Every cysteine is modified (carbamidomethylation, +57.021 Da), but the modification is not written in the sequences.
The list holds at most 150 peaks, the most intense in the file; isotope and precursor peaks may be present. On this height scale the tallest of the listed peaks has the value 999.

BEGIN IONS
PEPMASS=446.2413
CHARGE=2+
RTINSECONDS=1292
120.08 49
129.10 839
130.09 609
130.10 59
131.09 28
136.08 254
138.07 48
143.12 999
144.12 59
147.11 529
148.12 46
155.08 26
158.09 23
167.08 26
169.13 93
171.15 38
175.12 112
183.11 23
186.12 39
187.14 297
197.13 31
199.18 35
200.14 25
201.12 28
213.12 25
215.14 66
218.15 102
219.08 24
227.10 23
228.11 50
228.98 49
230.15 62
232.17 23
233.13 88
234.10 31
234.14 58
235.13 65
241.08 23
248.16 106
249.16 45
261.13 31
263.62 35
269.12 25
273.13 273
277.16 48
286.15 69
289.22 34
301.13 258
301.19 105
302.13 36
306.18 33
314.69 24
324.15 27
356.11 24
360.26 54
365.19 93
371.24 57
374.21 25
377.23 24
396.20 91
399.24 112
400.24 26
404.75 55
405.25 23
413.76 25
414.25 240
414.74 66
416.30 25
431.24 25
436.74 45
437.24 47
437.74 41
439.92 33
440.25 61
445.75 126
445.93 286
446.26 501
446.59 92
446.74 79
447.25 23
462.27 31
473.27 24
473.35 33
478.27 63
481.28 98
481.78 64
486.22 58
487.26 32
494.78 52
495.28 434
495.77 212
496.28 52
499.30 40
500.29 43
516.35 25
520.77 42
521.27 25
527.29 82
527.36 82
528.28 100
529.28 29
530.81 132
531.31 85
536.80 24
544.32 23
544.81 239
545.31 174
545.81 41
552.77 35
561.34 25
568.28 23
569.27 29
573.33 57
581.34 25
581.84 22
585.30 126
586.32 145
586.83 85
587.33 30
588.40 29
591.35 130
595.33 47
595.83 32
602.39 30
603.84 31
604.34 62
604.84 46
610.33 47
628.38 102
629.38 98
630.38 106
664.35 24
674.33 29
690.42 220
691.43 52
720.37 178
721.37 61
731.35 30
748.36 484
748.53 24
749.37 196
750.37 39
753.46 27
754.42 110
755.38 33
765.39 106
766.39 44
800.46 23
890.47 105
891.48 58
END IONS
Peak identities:
147.11,y(1)+
218.15,y(2)+
365.19,y(3)+
478.27,y(4)+
591.35,y(5)+
754.42,y(6)+
301.13,b(2)+
527.29,b(4)+
674.33,b(5)+
129.10,y(1)-H2O+
130.09,y(1)-NH3+
200.14,y(2)-H2O+
201.12,y(2)-NH3+
301.19,y(3)-CH4SO+
690.42,y(6)-CH4SO+
396.20,b(3)-H2O+
610.33,b(5)-CH4SO+
273.13,a(2)+
499.30,a(4)+
414.25,p-CH4SO++
437.24,p-H2O++
374.21,int. LIM(+15.99)
136.08,immonium Y
130.10,y(1)-H2O+ 13C
131.09,y(1)-NH3+ 13C
148.12,y(1)+ 13C
302.13,b(2)+ 13C
414.74,p-CH4SO++ 13C
437.74,p-H2O++ 13C
691.43,y(6)-CH4SO+ 13C
Top candidate: HYLIM(+15.99)AK [almost certain, 99%]
Chemical formula: C41H66N10O10S | Theoretical neutral mass: 890.4684 Da | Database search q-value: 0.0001 | Measured neutral mass: 890.468 Da

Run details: Conditions of this sample: organism: Metallosphaera javensis; material: whole cells; treatment: none (host monoculture). Digestion protease: trypsin. Fragment spectra were generated by HCD and measured on Orbitrap Exploris 480.